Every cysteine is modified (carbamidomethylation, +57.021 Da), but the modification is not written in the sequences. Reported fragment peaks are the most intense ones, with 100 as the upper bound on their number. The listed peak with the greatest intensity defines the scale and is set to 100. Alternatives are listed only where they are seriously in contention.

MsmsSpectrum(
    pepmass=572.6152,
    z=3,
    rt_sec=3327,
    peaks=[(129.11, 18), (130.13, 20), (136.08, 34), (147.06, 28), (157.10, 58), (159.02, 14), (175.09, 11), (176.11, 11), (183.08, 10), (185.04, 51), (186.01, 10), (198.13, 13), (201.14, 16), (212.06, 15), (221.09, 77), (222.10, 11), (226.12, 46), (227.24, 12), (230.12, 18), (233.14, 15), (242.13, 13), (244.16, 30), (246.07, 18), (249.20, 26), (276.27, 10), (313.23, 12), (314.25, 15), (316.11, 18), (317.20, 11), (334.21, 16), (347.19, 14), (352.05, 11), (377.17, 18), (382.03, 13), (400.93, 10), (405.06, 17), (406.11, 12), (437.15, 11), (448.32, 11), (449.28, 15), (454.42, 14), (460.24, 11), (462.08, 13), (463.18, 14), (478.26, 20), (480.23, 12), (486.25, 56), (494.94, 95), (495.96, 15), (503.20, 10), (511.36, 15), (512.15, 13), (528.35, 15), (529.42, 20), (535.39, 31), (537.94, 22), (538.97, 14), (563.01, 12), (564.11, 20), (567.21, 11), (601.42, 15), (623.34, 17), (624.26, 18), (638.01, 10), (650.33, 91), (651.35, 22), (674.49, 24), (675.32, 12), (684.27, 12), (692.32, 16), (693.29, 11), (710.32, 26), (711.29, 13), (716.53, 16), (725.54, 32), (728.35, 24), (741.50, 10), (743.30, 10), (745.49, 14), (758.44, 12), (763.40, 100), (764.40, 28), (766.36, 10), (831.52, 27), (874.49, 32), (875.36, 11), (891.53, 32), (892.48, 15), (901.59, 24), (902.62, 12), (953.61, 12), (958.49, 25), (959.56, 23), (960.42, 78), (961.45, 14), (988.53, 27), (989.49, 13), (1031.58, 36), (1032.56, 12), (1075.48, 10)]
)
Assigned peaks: y1-H2O at 129.11, y1-NH3 at 130.13, Y immonium at 136.08, y1 at 147.06, a2 at 221.09, b2 at 249.20, y3 at 317.20, b3 at 377.17, y4 at 448.32, b4-H2O at 460.24, b4 at 478.26, y9^2 at 494.94, y5 at 535.39, b5-H2O at 623.34, b5-NH3 at 624.26, y6 at 650.33, y6 M+1 at 651.35, b6-H2O at 710.32, b6 at 728.35, y7 at 763.40, y7 M+1 at 764.40, y8 at 891.53, y8 M+1 at 892.48, y9 at 988.53, y9 M+1 at 989.49, y10 at 1075.48
First choice: TFQTYSPQIDSMAVK (secure)
Modifications: none | Bonds covered: 12 of 14 | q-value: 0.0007 | Observed mass: 1714.824 Da

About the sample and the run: Protein digestion was performed with trypsin. Note that the data were acquired on Orbitrap Fusion with HCD fragmentation. Low-resolution MS/MS; allow 0.5 m/z on fragment masses.